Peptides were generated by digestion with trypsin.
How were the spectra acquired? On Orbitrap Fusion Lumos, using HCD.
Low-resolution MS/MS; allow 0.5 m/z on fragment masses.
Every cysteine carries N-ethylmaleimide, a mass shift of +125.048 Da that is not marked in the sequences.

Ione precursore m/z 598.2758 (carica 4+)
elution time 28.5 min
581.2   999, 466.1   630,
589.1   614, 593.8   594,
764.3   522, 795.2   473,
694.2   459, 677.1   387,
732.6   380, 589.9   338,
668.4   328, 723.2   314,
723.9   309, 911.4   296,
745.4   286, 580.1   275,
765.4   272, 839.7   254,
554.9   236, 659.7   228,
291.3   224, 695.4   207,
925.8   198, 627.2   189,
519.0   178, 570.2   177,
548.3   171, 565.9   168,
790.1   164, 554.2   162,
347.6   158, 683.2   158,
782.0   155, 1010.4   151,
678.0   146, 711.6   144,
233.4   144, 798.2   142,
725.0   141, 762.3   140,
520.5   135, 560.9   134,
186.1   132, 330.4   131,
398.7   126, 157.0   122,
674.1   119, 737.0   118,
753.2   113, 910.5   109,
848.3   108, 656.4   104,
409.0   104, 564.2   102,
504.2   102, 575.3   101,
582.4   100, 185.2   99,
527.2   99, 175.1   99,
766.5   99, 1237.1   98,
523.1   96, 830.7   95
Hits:
- VGTM(+15.99)TTVHGYTGDQMTLDGPHR [50%]
- VGTMTTVHGYTGDQM(+15.99)TLDGPHR [45%]
Same sequence; the site is what is uncertain.
Peaks accounted for, assuming the first:
mz,ion
581.2,y5
466.1,y4
589.1,b6-H2O
593.8,parent-H2O++++
764.3,y21+++
795.2,y7
694.2,y6
732.6,b14++
723.9,b14-H2O++
839.7,b16-H2O++
659.7,b13-H2O++
695.4,y6 isotope
347.6,y6++
711.6,y19+++
798.2,b15++
157.0,b2 or y1-H2O
409.0,y3
564.2,y5-NH3
175.1,y1